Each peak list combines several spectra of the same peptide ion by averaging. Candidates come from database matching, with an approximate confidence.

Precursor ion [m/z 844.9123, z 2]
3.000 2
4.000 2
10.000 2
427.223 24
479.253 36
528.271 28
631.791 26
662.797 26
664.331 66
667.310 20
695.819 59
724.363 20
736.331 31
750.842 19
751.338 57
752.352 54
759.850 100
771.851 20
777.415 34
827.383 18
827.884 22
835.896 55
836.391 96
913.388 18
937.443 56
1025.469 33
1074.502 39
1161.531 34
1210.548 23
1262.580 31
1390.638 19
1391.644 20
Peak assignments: y(14)²⁺ = 759.850, prec-NH3²⁺ = 836.391, y(6) = 664.331, y(13)²⁺ = 695.819, y(14)-NH3²⁺ = 751.338, y(8) = 937.443, prec-H2O²⁺ = 835.896, b(8) = 752.352, y(9) = 1074.502, y(4) = 479.253, y(7) = 777.415, y(10) = 1161.531, b(10) = 1025.469, b(14)²⁺ = 736.331, y(11) = 1262.580, b(6) = 528.271, b(13)²⁺ = 662.797, y(11)²⁺ = 631.791, b(5) = 427.223, b(12) = 1210.548, a(8) = 724.363, y(13) isotope = 1391.644, b(15)²⁺ = 771.851, y(12)²⁺ = 667.310, y(14)-H2O²⁺ = 750.842, y(13) = 1390.638
Best match: GIQGATSHC[Carbamidomethyl]LGQNFAK (confident)
Theoretical neutral mass: 1687.8100 Da; Share of listed intensity explained: 94%; Backbone bonds with an ion: 13 of 15; Order not fixed by the main ion series: G1-I2, G11-Q12

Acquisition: Taxonomy: Zea mays. MS/MS fragmentation: CID.